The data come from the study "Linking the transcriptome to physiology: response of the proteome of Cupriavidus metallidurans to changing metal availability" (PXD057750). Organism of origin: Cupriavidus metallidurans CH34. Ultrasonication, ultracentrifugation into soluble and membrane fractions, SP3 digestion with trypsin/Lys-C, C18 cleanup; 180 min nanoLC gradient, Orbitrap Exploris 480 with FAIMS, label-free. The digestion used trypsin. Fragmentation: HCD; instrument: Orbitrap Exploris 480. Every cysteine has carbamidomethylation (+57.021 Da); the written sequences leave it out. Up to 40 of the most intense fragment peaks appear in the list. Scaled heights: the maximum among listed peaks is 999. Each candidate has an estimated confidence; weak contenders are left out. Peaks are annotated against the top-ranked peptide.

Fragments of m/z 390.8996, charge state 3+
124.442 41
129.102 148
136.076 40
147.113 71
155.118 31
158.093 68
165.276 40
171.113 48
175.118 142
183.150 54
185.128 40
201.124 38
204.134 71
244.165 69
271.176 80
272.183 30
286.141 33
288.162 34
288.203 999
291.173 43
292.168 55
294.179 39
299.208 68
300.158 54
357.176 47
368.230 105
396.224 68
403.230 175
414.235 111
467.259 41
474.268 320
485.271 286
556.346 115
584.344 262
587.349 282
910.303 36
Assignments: 175.118 = y1+, 288.203 = y2+, 403.230 = y3+, 474.268 = y4+, 587.349 = y5+, 294.179 = y5++, 299.208 = b3+, 414.235 = b4+, 485.271 = b5+, 584.344 = b6+, 158.093 = y1-NH3+, 271.176 = y2-NH3+, 396.224 = b4-H2O+, 467.259 = b5-H2O+, 556.346 = a6+, 171.113 = internal GI, 185.128 = internal LA, 286.141 = internal GID, 357.176 = internal GIDA
First choice: KGIDAVLADLR
Estimated probability: 0.99
Elemental formula: C51H91N15O16 | Monoisotopic mass: 1169.6768 Da | Precursor mass error: +0.1 ppm | Matched intensity: 77% | Bond coverage: 8 of 10 | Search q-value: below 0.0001 | Source protein: Large ribosomal subunit protein bL28 (rpmB, Q1LJD3) | Position in protein: 62-72 | Residues whose order the peaks leave open: K1-I3